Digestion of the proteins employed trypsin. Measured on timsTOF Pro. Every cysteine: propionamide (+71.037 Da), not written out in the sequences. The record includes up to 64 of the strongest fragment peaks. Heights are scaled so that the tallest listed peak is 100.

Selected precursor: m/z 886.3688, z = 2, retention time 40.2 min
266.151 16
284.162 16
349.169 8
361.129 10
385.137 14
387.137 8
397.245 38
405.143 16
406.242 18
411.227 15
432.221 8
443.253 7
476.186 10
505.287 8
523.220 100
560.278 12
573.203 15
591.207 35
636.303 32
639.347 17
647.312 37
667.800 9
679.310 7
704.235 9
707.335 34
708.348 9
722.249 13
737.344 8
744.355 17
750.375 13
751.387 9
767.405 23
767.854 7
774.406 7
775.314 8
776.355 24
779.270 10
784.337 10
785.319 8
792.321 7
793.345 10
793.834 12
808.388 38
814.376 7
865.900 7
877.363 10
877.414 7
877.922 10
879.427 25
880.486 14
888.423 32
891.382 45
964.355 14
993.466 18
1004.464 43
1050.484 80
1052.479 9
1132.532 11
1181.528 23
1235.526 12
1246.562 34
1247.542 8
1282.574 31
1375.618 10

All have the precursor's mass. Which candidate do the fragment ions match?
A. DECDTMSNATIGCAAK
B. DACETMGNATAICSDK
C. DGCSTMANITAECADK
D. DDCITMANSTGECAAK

Answer: B
The counts of b and y ions that match are 0 for A, 15 for B, 0 for C and 0 for D.

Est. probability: 0.99
Explained peaks: 349.169 -> y3, 523.220 -> y4, 636.303 -> y5, 707.335 -> y6, 808.388 -> y7, 879.427 -> y8, 993.466 -> y9, 1050.484 -> y10, 1181.528 -> y11, 1282.574 -> y12, 793.345 -> y14^2, 591.207 -> b5, 722.249 -> b6, 779.270 -> b7, 964.355 -> b9, 784.337 -> y14-H2O^2, 573.203 -> b5-H2O, 704.235 -> b6-H2O, 877.363 -> p-H2O^2, 405.143 -> int CET